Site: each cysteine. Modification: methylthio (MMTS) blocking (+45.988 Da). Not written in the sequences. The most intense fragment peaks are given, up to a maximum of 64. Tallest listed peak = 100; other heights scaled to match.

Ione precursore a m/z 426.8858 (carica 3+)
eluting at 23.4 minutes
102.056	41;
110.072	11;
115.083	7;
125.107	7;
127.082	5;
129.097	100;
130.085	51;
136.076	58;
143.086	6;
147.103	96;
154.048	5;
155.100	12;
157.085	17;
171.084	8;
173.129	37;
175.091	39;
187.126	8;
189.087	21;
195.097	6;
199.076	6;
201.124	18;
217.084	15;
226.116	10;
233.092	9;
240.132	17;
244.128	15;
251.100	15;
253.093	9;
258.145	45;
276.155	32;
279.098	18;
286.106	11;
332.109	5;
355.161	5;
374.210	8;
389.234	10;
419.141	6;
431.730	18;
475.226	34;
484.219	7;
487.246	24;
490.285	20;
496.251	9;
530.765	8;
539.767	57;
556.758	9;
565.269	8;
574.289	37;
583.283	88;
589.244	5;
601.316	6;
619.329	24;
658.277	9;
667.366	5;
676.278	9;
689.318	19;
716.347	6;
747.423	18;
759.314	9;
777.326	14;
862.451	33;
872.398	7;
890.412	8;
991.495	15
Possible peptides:
1) LSSEDKETIEK (very high)
Mods: none; Precursor error: +0.4 ppm; Matched intensity: 48%; Backbone bonds with an ion: 9 of 10; Organism: Gallus gallus; Precursor neutral mass: 1277.636 Da
Peak assignments:
276.16,y2 +EK
490.29,y4 +TI
619.33,y5 +E
747.42,y6 +K
862.45,y7 +D
431.73,y7^2
991.50,y8 +E
496.25,y8^2
539.77,y9^2 +S
583.28,y10^2 +S
201.12,b2 +LS
890.41,b8
130.09,y1-17
258.15,y2-18
601.32,y5-18
487.25,y8-18^2
530.77,y9-18^2
872.40,b8-18
173.13,a2
189.09,int SE-28
217.08,int SE
244.13,int DK
332.11,int SED
419.14,int SSED
102.06,imm. E

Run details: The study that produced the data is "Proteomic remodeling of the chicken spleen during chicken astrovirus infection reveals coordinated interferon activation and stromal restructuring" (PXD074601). Species sampled: Gallus gallus. Sample conditions: strain: specific-pathogen-free White Leghorn; material: spleen; time: 4 days post-infection. The peptides come from proteins digested with trypsin. For these measurements the instrument was Q Exactive.